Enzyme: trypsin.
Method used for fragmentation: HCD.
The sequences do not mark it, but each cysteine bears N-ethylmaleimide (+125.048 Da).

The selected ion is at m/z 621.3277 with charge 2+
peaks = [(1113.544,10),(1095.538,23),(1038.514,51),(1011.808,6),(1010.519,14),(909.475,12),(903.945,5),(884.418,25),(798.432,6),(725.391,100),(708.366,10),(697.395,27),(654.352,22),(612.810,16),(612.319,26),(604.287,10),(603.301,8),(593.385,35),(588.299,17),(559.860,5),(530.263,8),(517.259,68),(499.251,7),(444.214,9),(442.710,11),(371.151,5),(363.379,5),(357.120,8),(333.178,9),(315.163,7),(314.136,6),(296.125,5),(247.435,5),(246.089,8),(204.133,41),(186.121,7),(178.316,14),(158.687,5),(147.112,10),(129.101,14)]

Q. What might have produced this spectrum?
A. REGTPLAPSEGK
How sure: confident, 99%

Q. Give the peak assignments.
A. 147.112: y1+, 204.133: y2+, 333.178: y3+, 517.259: y5+, 588.299: y6+, 798.432: y8+, 444.214: b4+, 654.352: b6+, 725.391: b7+, 909.475: b9+, 1038.514: b10+, 1095.538: b11+, 129.101: y1-H2O+, 186.121: y2-H2O+, 315.163: y3-H2O+, 499.251: y5-H2O+, 708.366: b7-NH3+, 697.395: a7+, 1010.519: a10+, 612.319: precursor-H2O++, 612.810: precursor-NH3++, 371.151: int PSEG